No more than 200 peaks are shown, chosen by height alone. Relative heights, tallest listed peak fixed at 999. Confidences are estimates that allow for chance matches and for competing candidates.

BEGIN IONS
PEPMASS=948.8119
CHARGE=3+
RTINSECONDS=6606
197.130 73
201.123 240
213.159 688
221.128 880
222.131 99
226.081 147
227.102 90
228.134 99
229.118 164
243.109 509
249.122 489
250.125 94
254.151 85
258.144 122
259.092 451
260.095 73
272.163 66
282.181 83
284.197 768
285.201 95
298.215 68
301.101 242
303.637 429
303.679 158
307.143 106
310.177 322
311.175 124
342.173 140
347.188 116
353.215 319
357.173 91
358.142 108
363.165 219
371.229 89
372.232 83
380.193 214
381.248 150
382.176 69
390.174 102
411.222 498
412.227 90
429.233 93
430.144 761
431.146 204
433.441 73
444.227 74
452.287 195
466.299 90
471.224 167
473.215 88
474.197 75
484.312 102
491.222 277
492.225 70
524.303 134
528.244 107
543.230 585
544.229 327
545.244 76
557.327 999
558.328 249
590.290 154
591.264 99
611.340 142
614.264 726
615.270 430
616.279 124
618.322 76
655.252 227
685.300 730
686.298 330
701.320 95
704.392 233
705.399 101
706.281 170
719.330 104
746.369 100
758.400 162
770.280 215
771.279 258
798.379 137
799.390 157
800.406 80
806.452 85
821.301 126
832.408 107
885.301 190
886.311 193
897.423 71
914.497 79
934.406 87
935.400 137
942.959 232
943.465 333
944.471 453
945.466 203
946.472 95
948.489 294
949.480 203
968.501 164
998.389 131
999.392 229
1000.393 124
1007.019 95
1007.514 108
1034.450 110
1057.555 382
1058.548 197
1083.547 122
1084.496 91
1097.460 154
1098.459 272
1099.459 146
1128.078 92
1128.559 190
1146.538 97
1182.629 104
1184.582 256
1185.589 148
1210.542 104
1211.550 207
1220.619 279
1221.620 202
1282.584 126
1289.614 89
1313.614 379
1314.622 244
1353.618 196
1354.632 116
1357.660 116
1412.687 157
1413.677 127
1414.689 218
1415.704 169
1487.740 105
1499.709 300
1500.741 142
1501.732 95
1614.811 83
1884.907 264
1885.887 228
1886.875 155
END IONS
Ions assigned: 221.128 [a2]; 222.131 [a2 iso1]; 249.122 [b2]; 250.125 [b2 iso1]; 310.177 [y2]; 342.173 [int NQV]; 353.215 [int EIK-H2O]; 357.173 [int QVE]; 358.142 [int PEM]; 363.165 [b3]; 371.229 [int EIK]; 390.174 [int FNQ]; 411.222 [y3]; 412.227 [y3 iso1]; 444.227 [y7^2+]; 471.224 [int PEMI]; 473.215 [b4-H2O]; 474.197 [b4-NH3]; 491.222 [b4]; 492.225 [b4 iso1]; 524.303 [y4]; 528.244 [int PEMIG]; 590.290 [b5]; 611.340 [y5]; 701.320 [b6-H2O]; 719.330 [b6]; 758.400 [y6]; 832.408 [b7]; 942.959 [y16^2+]; 943.465 [b8-NH3]; 944.471 [y8]; 945.466 [y8 iso1]; 946.472 [y8 iso2]; 1007.019 [y17^2+]; 1007.514 [y17^2+ iso1]; 1057.555 [b9]; 1128.078 [y19^2+]; 1220.619 [y10]; 1221.620 [y10 iso1]; 1357.660 [y11]; 1414.689 [y12]; 1415.704 [y12 iso1]; 1487.740 [b13]; 1884.907 [y16]
Sequences that fit: {"TFNQVEIKPEMIGHYLGEFSITYK": 0.99}
Chemical formula: C132H198N30O38S
Calculated monoisotopic mass: 2843.4204 Da
Intensity explained: 30%
Backbone bonds with an ion: 18 of 23
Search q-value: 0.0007
Organism: Homo sapiens

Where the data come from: Organisms in this study: Caenorhabditis elegans and Homo sapiens. The peptides result from digestion with trypsin. Spectra were recorded on Q Exactive HF using HCD fragmentation.